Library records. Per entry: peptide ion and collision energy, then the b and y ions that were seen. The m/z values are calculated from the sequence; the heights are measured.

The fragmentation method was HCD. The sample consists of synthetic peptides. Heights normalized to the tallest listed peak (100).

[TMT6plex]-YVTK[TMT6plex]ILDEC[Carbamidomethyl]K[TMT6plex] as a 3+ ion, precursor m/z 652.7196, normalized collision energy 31
<pre>
376.28 [10] <y1>,
393.23 [16] <b1>,
475.81 [19] <b4 2+>,
492.30 [10] <b2>,
532.35 [32] <b5 2+>,
536.31 [16] <y2>,
588.89 [29] <b6 2+>,
593.35 [3] <b3>,
646.40 [100] <b7 2+>,
665.35 [48] <y3>,
682.40 [6] <y7 2+>,
710.93 [16] <b8 2+>,
732.93 [16] <y8 2+>,
780.38 [19] <y4>,
782.46 [23] <y9 2+>,
790.94 [3] <b9 2+>,
893.46 [16] <y5>,
1006.54 [6] <y6>
</pre>

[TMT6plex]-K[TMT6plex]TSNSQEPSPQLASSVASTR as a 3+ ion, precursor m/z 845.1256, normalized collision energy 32
<pre>
175.12 [2] <y1>,
276.17 [1] <y2>,
363.20 [2] <y3>,
434.24 [4] <y4>,
445.28 [4] <b4 2+>,
488.80 [5] <b5 2+>,
533.30 [2] <y5>,
552.82 [27] <b6 2+>,
558.80 [31] <y11 2+>,
587.43 [2] <b1>,
602.32 [3] <y12 2+>,
617.35 [100] <b7 2+>,
620.34 [5] <y6>,
650.85 [13] <y13 2+>,
665.87 [14] <b8 2+>,
707.37 [12] <y7>,
709.39 [32] <b9 2+>,
715.37 [1] <y14 2+>,
778.41 [18] <y8>,
779.40 [6] <y15 2+>,
821.94 [12] <b11 2+>,
878.49 [6] <b12 2+>,
889.55 [2] <b4>,
891.49 [13] <y9>,
914.00 [4] <b13 2+>,
957.52 [2] <b14 2+>,
976.58 [2] <b5>,
1019.55 [3] <y10>,
1104.64 [4] <b6>,
1116.60 [17] <y11>,
1203.63 [5] <y12>,
1233.68 [13] <b7>,
1300.69 [21] <y13>,
1417.77 [3] <b9>,
1429.73 [2] <y14>
</pre>

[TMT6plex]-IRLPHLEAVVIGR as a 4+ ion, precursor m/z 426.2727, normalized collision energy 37
<pre>
175.12 [20] <y1>,
232.14 [21] <y2>,
250.18 [2] <b2 2+>,
282.86 [4] <b5 3+>,
306.72 [1] <b3 2+>,
345.22 [49] <y3>,
355.25 [4] <b4 2+>,
363.56 [7] <b7 3+>,
387.24 [3] <b8 3+>,
423.78 [62] <b5 2+>,
444.29 [41] <y4>,
480.32 [25] <b6 2+>,
499.36 [2] <b2>,
543.36 [7] <y5>,
544.84 [100] <b7 2+>,
580.36 [48] <b8 2+>,
612.44 [1] <b3>,
614.40 [6] <y6>,
629.90 [6] <b9 2+>,
709.49 [2] <b4>,
743.44 [2] <y7>,
846.55 [5] <b5>
</pre>

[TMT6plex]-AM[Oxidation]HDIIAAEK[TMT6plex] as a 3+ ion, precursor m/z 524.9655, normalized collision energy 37
<pre>
293.15 [8] <b3 2+>,
350.67 [100] <b4 2+>,
376.28 [18] <y1>,
407.21 [19] <b5 2+>,
448.24 [3] <b2>,
463.75 [2] <b6 2+>,
499.27 [1] <b7 2+>,
505.32 [13] <y2>,
576.36 [20] <y3>,
585.30 [2] <b3>,
647.39 [32] <y4>,
700.33 [8] <b4>,
760.48 [10] <y5>,
813.41 [2] <b5>,
873.56 [2] <y6>
</pre>

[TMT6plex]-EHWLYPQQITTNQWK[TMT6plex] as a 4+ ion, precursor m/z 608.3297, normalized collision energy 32
<pre>
281.68 [2] <y2 2+>,
345.71 [2] <y3 2+>,
376.28 [100] <y1>,
453.26 [1] <y5 2+>,
479.75 [33] <b5 2+>,
528.28 [2] <b6 2+>,
562.36 [66] <y2>,
592.31 [10] <b7 2+>,
656.34 [29] <b8 2+>,
690.41 [13] <y3>,
712.88 [17] <b9 2+>,
763.40 [7] <b10 2+>,
804.46 [7] <y4>,
813.93 [2] <b11 2+>,
870.95 [5] <b12 2+>,
905.50 [4] <y5>,
934.98 [4] <b13 2+>,
958.50 [14] <b5>,
1006.55 [2] <y6>
</pre>

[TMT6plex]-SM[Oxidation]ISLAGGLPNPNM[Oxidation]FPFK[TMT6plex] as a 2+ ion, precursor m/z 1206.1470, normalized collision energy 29
<pre>
317.20 [6] <b1>,
376.28 [41] <y1>,
464.24 [10] <b2>,
523.34 [2] <y2>,
577.32 [12] <b3>,
620.40 [100] <y3>,
664.35 [15] <b4>,
668.85 [5] <y9 2+>,
767.47 [28] <y4>,
777.44 [24] <b5>,
848.47 [36] <b6>,
905.50 [12] <b7>,
914.50 [8] <y5>,
962.52 [24] <b8>,
1028.54 [2] <y6>,
1075.60 [85] <b9>,
1125.60 [43] <y7>,
1239.64 [4] <y8>,
1286.70 [27] <b11>,
1336.69 [73] <y9>,
1449.78 [5] <y10>,
1497.79 [5] <b13>,
1506.80 [5] <y11>,
1563.82 [16] <y12>,
1634.86 [9] <y13>,
1644.83 [2] <b14>,
1747.94 [4] <y14>,
1791.90 [6] <b15>,
1834.97 [4] <y15>
</pre>

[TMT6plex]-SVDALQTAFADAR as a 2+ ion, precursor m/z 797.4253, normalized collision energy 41
<pre>
175.12 [23] <y1>,
246.16 [100] <y2>,
317.20 [19] <b1>,
361.18 [3] <y3>,
416.27 [7] <b2>,
432.22 [2] <y4>,
531.30 [41] <b3>,
579.29 [2] <y5>,
602.33 [28] <b4>,
650.33 [3] <y6>,
715.42 [18] <b5>,
751.37 [3] <y7>,
843.48 [8] <b6>,
879.43 [2] <y8>,
944.53 [3] <b7>,
992.52 [2] <y9>,
1015.56 [2] <b8>,
1063.55 [10] <y10>,
1178.58 [2] <y11>,
1277.65 [1] <y12>,
1419.73 [1] <b12>
</pre>

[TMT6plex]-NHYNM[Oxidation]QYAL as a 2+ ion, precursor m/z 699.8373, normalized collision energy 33
<pre>
132.10 [1] <y1>,
203.14 [3] <y2>,
344.21 [3] <b1>,
366.20 [2] <y3>,
379.69 [20] <b4 2+>,
453.21 [48] <b5 2+>,
481.27 [13] <b2>,
517.24 [100] <b6 2+>,
598.77 [39] <b7 2+>,
634.29 [13] <b8 2+>,
644.34 [12] <b3>,
758.38 [12] <b4>,
905.41 [7] <b5>,
1033.47 [5] <b6>
</pre>

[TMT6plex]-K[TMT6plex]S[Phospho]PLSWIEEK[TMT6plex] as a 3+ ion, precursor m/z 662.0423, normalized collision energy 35
<pre>
294.22 [12] <b1 2+>,
376.28 [29] <y1>,
377.72 [100] <b2 2+>,
482.79 [38] <b4 2+>,
505.32 [28] <y2>,
526.30 [3] <b5 2+>,
587.43 [3] <b1>,
615.85 [5] <y8 2+>,
619.34 [6] <b6 2+>,
634.36 [68] <y3>,
675.88 [10] <b7 2+>,
740.40 [4] <b8 2+>,
747.45 [34] <y4>,
804.93 [3] <b9 2+>,
933.52 [23] <y5>,
1020.56 [22] <y6>,
1230.69 [39] <y8>
</pre>

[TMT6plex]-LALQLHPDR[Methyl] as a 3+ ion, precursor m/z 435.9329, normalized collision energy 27
<pre>
189.13 [24] <y1>,
201.11 [2] <y3 2+>,
269.64 [21] <y4 2+>,
304.16 [2] <y2>,
326.18 [3] <y5 2+>,
343.25 [3] <b1>,
401.21 [100] <y3>,
414.29 [18] <b2>,
446.75 [1] <y7 2+>,
453.29 [14] <b6 2+>,
482.27 [2] <y8 2+>,
527.38 [25] <b3>,
538.27 [27] <y4>,
559.33 [9] <b8 2+>,
651.36 [12] <y5>,
655.43 [44] <b4>,
768.52 [39] <b5>,
779.42 [1] <y6>
</pre>

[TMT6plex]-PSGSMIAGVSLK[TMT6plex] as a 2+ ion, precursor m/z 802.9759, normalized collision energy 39
<pre>
327.22 [2] <b1>,
376.28 [100] <y1>,
402.26 [17] <y6 2+>,
414.26 [16] <b2>,
471.28 [10] <b3>,
489.36 [21] <y2>,
558.31 [29] <b4>,
576.39 [40] <y3>,
596.35 [2] <y10 2+>,
689.35 [50] <b5>,
732.48 [29] <y5>,
802.43 [57] <b6>,
873.47 [25] <b7>,
916.60 [10] <y7>,
930.49 [26] <b8>,
1029.56 [18] <b9>,
1047.64 [5] <y8>,
1116.59 [11] <b10>,
1134.68 [3] <y9>,
1191.70 [5] <y10>,
1229.68 [4] <b11>,
1278.73 [3] <y11>
</pre>

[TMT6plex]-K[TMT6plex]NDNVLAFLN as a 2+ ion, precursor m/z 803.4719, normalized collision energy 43
<pre>
133.06 [11] <y1>,
246.14 [7] <y2>,
515.31 [100] <b5 2+>,
571.85 [69] <b6 2+>,
587.43 [6] <b1>,
607.37 [29] <b7 2+>,
680.90 [1] <b8 2+>,
701.47 [2] <b2>,
816.50 [10] <b3>,
930.54 [14] <b4>,
1029.61 [8] <b5>,
1142.69 [5] <b6>,
1213.73 [4] <b7>
</pre>

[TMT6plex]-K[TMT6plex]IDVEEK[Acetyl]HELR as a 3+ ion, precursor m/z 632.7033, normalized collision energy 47
<pre>
175.12 [73] <y1>,
277.66 [3] <y4 2+>,
288.20 [67] <y2>,
294.22 [18] <b1 2+>,
350.76 [6] <b2 2+>,
408.27 [100] <b3 2+>,
417.25 [10] <y3>,
427.23 [1] <y6 2+>,
457.81 [7] <b4 2+>,
522.33 [19] <b5 2+>,
554.30 [12] <y4>,
586.85 [13] <b6 2+>,
671.90 [6] <b7 2+>,
700.51 [2] <b2>,
724.41 [10] <y5>,
815.54 [14] <b3>,
853.45 [7] <y6>,
914.61 [2] <b4>,
982.50 [3] <y7>,
1043.65 [4] <b5>,
1081.56 [11] <y8>,
1172.69 [4] <b6>,
1196.59 [3] <y9>,
1309.67 [2] <y10>
</pre>

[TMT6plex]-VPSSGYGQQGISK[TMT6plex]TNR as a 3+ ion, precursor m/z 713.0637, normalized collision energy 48
<pre>
175.12 [31] <y1>,
289.16 [9] <y2>,
329.24 [100] <b1>,
390.21 [8] <y3>,
417.75 [3] <y5 2+>,
426.29 [3] <b2>,
502.81 [3] <y7 2+>,
513.32 [7] <b3>,
566.84 [2] <y8 2+>,
600.36 [7] <b4>,
657.38 [27] <b5>,
659.38 [3] <y10 2+>,
740.91 [1] <y11 2+>,
747.47 [1] <y4>,
769.42 [1] <y12 2+>,
820.44 [4] <b6>,
834.50 [6] <y5>,
856.45 [2] <y14 2+>,
877.46 [4] <b7>,
904.98 [2] <y15 2+>,
1004.60 [7] <y7>,
1132.66 [4] <y8>,
1317.74 [3] <y10>
</pre>